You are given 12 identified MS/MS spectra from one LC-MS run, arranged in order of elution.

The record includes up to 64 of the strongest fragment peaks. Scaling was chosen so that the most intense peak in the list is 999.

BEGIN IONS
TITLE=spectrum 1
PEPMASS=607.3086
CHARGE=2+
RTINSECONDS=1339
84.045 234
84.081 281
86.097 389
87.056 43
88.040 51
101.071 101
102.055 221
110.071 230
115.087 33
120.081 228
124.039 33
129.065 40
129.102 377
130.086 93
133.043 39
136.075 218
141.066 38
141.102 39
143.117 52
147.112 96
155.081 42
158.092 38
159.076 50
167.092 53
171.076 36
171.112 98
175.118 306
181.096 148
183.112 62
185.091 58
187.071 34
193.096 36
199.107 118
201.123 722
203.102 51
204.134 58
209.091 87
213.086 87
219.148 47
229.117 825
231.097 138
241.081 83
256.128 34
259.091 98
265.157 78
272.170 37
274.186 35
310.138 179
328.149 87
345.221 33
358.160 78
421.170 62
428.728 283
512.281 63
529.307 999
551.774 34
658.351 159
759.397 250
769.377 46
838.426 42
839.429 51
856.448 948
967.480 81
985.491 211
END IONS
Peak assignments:
175.118,y(1) +R
274.186,y(2) +V
345.221,y(3) +A
529.307,y(5) +PS
265.157,y(5)++
658.351,y(6) +E
759.397,y(7) +T
856.448,y(8) +P
428.728,y(8)++
985.491,y(9) +E
229.117,b(2) +VE
358.160,b(3) +E
158.092,y(1)-NH3
512.281,y(5)-NH3
839.429,y(8)-NH3
967.480,y(9)-H2O
201.123,a(2)
141.066,int SA-H2O
143.117,int AV-CO
159.076,int SA
171.112,int AV
181.096,int PT-H2O
185.091,int PS
199.107,int PT
203.102,int TE-CO
213.086,int TE-H2O
231.097,int TE
241.081,int EE-H2O
256.128,int PSA
259.091,int EE
310.138,int EPT-H2O
328.149,int EPT
84.045,Imm-E-H2O
102.055,Imm-E
Sequence: VEEPTEPSAVR [0.99]
Precursor mass error: +3.3 ppm
Intensity explained: 70%

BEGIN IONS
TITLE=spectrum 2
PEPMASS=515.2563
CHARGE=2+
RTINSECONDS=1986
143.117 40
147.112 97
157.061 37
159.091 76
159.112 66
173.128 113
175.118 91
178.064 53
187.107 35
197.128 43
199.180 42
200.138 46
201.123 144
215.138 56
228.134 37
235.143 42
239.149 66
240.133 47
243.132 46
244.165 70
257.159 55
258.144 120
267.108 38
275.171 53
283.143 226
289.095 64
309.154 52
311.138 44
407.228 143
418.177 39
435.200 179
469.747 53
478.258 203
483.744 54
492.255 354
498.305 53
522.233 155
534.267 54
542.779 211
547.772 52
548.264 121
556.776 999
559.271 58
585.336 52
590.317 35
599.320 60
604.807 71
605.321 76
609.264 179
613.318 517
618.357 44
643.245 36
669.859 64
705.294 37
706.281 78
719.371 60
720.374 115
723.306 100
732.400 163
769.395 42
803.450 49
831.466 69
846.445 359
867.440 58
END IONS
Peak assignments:
147.112,y(1) +K
407.228,y(3) +PY
719.371,y(6) +NPT
311.138,b(2) +YF
522.233,b(4) +NP
283.143,a(2)
Sequence: YFNPTPYK [0.90]
Precursor mass error: +1.3 ppm
Intensity explained: 11%

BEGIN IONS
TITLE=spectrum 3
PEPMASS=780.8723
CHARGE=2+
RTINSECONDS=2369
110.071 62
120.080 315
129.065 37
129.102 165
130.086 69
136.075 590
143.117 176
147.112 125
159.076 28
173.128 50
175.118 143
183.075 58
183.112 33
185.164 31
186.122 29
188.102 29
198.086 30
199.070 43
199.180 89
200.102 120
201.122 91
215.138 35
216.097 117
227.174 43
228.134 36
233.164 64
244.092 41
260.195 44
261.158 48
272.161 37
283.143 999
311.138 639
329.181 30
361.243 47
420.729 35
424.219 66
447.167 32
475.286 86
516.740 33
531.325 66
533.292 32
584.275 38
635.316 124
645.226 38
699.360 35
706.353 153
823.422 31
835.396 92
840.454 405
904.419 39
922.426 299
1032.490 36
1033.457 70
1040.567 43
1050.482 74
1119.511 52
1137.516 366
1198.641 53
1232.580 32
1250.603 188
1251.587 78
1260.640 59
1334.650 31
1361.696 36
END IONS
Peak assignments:
147.112,y(1) +K
260.195,y(2) +I
361.243,y(3) +T
475.286,y(4) +N
635.316,y(5) +C(cam)
706.353,y(6) +A
835.396,y(7) +E
922.426,y(8) +S
1050.482,y(9) +Q
1137.516,y(10) +S
1250.603,y(11) +L
311.138,b(2) +YF
424.219,b(3) +L
129.102,y(1)-H2O
130.086,y(1)-NH3
904.419,y(8)-H2O
1033.457,y(9)-NH3
516.740,y(9)-H2O++
1119.511,y(10)-H2O
1232.580,y(11)-H2O
283.143,a(2)
173.128,int LS-CO
183.112,int LS-H2O
188.102,int SQ-CO
198.086,int SQ-H2O
201.122,int LS
215.138,int TI
216.097,int SQ
233.164,int FL-CO
261.158,int FL
329.181,int LSQ
447.167,int AC(cam)NT
120.080,Imm-F
136.075,Imm-Y
Sequence: YFLSQSEAC(cam)NTIK [0.99]
Precursor mass error: +0.7 ppm
Intensity explained: 72%

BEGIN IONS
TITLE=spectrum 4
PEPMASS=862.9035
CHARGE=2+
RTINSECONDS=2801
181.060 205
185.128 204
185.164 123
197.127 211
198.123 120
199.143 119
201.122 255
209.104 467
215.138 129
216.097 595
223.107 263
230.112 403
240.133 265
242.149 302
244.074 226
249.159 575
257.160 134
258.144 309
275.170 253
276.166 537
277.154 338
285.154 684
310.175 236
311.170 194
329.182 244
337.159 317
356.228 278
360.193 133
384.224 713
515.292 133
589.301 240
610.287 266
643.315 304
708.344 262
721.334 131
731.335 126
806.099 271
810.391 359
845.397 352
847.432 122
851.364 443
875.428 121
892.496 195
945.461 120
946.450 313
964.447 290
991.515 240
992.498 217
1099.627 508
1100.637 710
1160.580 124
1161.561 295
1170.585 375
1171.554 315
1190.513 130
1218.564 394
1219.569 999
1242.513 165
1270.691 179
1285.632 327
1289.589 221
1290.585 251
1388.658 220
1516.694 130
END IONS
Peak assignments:
946.450,y(8)
1190.513,y(10) +ED
1289.589,y(11) +V
1388.658,y(12) +V
1516.694,y(13) +Q
209.104,b(2) +AH
337.159,b(3) +Q
708.344,y(6)-H2O
1290.585,y(11) isotope
Sequence: AHQVVEDGYEFFAGR [0.90]
Precursor mass error: -1.7 ppm
Intensity explained: 12%

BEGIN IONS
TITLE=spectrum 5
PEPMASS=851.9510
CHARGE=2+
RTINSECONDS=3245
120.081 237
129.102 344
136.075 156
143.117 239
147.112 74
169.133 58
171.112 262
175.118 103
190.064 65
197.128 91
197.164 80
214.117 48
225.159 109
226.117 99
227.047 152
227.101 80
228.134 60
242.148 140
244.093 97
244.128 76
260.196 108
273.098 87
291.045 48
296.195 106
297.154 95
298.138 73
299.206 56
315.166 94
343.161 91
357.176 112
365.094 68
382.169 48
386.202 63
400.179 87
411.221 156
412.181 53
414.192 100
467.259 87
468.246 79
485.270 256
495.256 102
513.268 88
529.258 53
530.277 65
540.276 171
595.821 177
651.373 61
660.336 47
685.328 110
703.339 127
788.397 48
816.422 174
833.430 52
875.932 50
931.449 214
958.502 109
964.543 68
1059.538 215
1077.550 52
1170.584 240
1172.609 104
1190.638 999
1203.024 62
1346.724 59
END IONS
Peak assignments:
260.196,y(2) +KL
651.373,y(5) +YLD
964.543,y(8) +ANK
1190.638,y(10) +PE
595.821,y(10)++
1346.724,y(12) +GV
171.112,b(2) +GL
242.148,b(3) +A
357.176,b(4) +D
414.192,b(5) +G
513.268,b(6) +V
495.256,b(6)-H2O
143.117,a(2)
386.202,a(5)
485.270,a(6)
244.093,int ADG
298.138,int PEA
343.161,int ADGV
412.181,int PEAN
540.276,int PEANK
703.339,int PEANKY
136.075,Imm-Y
Sequence: GLADGVPEANKYLDKL [0.99]
Precursor mass error: -3.7 ppm
Intensity explained: 46%

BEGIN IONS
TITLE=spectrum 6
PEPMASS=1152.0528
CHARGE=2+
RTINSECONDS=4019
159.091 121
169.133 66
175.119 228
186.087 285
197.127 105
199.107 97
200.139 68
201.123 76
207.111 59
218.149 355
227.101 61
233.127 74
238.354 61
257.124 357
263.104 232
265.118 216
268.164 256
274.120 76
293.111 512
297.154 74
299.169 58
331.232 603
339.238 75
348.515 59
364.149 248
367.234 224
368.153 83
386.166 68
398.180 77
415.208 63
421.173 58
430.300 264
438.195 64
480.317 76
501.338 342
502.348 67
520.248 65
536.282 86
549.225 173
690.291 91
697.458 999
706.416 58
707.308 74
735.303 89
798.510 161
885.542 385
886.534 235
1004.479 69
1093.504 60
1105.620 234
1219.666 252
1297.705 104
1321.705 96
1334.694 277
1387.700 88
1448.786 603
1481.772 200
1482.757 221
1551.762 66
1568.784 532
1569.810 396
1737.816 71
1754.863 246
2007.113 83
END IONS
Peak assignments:
218.149,y(2) +AK
331.232,y(3) +L
430.300,y(4) +V
501.338,y(5) +A
697.458,y(7) +PV
798.510,y(8) +T
885.542,y(9) +S
1105.620,y(11) +GY
1219.666,y(12) +N
1334.694,y(13) +D
1481.772,y(14) +F
1568.784,y(15) +S
1754.863,y(16) +W
293.111,b(2) +YE
364.149,b(3) +A
421.173,b(4) +G
549.225,b(5) +Q
735.303,b(6) +W
200.139,y(2)-H2O
201.123,y(2)-NH3
1551.762,y(15)-NH3
1737.816,y(16)-NH3
265.118,a(2)
707.308,a(6)
169.133,int PV-CO
186.087,int GQ
197.127,int PV
199.107,int TP
257.124,int AGQ
268.164,int PVA
367.234,int PVAV
386.166,int EAGQ
480.317,int PVAVL
159.091,Imm-W
Sequence: YEAGQWSFDNGYSTPVAVLAK [0.99]
Precursor mass error: +0.2 ppm
Intensity explained: 69%

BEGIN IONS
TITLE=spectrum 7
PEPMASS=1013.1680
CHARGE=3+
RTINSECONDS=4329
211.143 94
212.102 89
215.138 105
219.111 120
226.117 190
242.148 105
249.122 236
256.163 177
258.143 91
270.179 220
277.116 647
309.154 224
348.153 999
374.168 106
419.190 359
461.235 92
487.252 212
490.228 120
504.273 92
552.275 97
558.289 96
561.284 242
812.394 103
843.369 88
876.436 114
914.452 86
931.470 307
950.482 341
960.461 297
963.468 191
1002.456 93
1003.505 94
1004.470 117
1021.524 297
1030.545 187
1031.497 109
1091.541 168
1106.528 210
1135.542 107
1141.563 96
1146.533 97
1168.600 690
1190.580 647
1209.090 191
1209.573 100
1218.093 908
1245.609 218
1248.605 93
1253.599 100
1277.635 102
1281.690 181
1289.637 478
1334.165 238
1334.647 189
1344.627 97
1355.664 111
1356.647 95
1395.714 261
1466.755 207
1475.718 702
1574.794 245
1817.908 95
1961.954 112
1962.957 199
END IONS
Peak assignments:
504.273,y(4)
561.284,y(5) +G
931.470,y(8) +NQK
1030.545,y(9) +V
1190.580,y(10) +C(cam)
1289.637,y(11) +V
1475.718,y(12) +W
1574.794,y(13) +V
1817.908,y(15) +GW
1961.954,y(17) +GS
1218.093,y(22)++
1253.599,y(23)++ +A
277.116,b(2) +FE
348.153,b(3) +A
461.235,b(4) +L
1277.635,b(14)
914.452,y(8)-NH3
1209.090,y(22)-H2O++
1209.573,y(22)-NH3++
249.122,a(2)
226.117,int APG
256.163,int ALA
1962.957,y(17) isotope
Sequence: FEALAAPGATFGSGWVWVC(cam)VNQKGDELK [0.99]
Precursor mass error: +0.6 ppm
Intensity explained: 51%

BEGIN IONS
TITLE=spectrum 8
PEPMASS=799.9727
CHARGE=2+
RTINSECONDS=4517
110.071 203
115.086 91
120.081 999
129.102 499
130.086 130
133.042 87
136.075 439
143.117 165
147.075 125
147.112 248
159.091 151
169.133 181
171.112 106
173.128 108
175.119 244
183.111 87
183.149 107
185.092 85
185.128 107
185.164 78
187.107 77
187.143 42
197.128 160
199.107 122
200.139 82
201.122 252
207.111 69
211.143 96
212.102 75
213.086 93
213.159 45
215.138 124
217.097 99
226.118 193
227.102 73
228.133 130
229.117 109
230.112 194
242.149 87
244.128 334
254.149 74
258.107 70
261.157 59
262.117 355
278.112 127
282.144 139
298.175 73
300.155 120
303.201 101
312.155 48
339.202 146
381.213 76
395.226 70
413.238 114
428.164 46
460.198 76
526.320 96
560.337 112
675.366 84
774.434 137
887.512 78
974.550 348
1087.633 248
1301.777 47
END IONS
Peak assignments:
147.112,y(1) +K
303.201,y(3) +GV
560.337,y(6) +ASV
675.366,y(7) +D
774.434,y(8) +V
887.512,y(9) +I
974.550,y(10) +S
1087.633,y(11) +L
197.128,b(2) +VP
298.175,b(3) +T
129.102,y(1)-H2O
130.086,y(1)-NH3
381.213,b(4)-H2O
169.133,a(2)
226.118,int SVG-H2O
244.128,int SVG
282.144,int PTT-H2O
300.155,int PTT
413.238,int PTTL
526.320,int PTTLL
Sequence: VPTTLLSIVDASVGVK [0.99]
Precursor mass error: +1.1 ppm
Intensity explained: 36%

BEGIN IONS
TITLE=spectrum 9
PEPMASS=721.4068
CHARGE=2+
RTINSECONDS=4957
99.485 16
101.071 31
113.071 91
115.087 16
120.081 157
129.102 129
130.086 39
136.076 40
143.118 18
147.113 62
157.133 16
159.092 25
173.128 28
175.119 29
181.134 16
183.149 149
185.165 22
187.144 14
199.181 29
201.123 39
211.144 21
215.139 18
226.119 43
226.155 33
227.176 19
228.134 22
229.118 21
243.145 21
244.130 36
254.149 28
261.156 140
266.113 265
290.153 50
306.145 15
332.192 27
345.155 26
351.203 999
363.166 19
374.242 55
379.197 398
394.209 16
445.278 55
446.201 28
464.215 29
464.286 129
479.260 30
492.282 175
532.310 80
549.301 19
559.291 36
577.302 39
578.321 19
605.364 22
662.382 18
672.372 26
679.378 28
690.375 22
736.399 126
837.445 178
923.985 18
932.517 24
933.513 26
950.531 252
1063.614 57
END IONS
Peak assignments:
147.113,y(1) +K
261.156,y(2) +N
374.242,y(3) +L
445.278,y(4) +A
532.310,y(5) +S
679.378,y(6) +F
736.399,y(7) +G
837.445,y(8) +T
950.531,y(9) +L
1063.614,y(10) +I
266.113,b(3) +(pyro)-QGP
379.197,b(4) +I
492.282,b(5) +I
605.364,b(6) +L
129.102,y(1)-H2O
130.086,y(1)-NH3
243.145,y(2)-H2O
244.130,y(2)-NH3
932.517,y(9)-H2O
933.513,y(9)-NH3
351.203,a(4)
464.286,a(5)
183.149,int PI-CO
187.144,int LT-CO
199.181,int II-CO
211.144,int PI
215.139,int LT
227.176,int II
228.134,int LN
306.145,int TGF
363.166,int GFSA
101.071,Imm-Q
120.081,Imm-F
Sequence: (pyro)-QGPIILTGFSALNK [0.99]
Precursor mass error: +1.0 ppm
Intensity explained: 81%

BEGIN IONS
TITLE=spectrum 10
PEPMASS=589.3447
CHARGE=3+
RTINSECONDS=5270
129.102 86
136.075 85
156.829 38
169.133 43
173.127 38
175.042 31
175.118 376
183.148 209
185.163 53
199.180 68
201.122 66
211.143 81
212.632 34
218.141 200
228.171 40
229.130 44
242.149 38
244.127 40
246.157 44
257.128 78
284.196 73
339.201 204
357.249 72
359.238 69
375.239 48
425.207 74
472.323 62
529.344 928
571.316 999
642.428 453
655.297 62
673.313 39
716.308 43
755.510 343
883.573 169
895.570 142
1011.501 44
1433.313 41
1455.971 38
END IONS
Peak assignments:
175.118,y(1) +R
246.157,y(2) +A
359.238,y(3) +L
472.323,y(4) +L
529.344,y(5) +G
642.428,y(6) +L
755.510,y(7) +L
883.573,y(8) +Q
201.122,b(2) +IS
673.313,b(7)
1011.501,b(10) +PLQ
229.130,y(2)-NH3
655.297,b(7)-H2O
173.127,a(2)
183.148,int PL-CO
211.143,int PL
242.149,int LQ
284.196,int LLG
339.201,int PLQ
Sequence: ISDGVNSPLQLLGLLAR [0.99]
Precursor mass error: +1.4 ppm
Intensity explained: 60%

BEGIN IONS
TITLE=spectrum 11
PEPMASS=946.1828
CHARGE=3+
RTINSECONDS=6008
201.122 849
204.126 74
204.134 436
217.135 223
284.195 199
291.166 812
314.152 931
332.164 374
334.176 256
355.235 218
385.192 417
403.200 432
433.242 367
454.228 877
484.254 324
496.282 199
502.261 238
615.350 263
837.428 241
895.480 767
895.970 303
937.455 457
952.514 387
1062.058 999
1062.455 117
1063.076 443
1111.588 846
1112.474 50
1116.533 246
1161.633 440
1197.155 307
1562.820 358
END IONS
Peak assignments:
204.134,y(2) +GK
291.166,y(3) +S
454.228,y(4) +Y
937.455,y(9)
1562.820,y(15)
895.480,y(17)++ +VQ
1062.058,y(20)++ +GYL
1111.588,y(21)++ +V
201.122,b(2) +IS
332.164,b(3) +M
615.350,b(6) +LAV
837.428,y(16)-NH3++
314.152,b(3)-H2O
284.195,int LAV
334.176,int GYL
403.200,int SMLA
433.242,int VGYL
Sequence: ISMLAVVGYLVQEAGVRLPGTIDYSGK [0.90]
Precursor mass error: +2.2 ppm
Intensity explained: 70%

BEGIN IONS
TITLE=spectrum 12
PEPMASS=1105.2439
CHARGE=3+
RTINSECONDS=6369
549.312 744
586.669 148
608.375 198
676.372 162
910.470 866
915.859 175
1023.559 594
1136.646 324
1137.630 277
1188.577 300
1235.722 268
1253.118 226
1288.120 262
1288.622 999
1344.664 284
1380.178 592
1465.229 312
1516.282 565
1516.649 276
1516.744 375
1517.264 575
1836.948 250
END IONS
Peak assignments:
549.312,y(4)
910.470,y(7) +FVD
1023.559,y(8) +L
1136.646,y(9) +L
1235.722,y(10) +V
1288.120,y(21)++
1344.664,y(22)++ +I
1380.178,y(23)++ +A
1465.229,y(25)++ +GL
608.375,b(7)-H2O
Sequence: VALTGLAIAEYFRDEEGQDVLLFVDNIFR [0.90]
Precursor mass error: +2.1 ppm
Intensity explained: 51%

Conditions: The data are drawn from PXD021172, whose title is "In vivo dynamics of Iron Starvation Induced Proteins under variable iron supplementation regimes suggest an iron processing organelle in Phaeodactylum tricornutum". The specimen is from Phaeodactylum tricornutum. Sample details: material: cells. The digest was prepared with trypsin. Which instrument? Q Exactive Plus.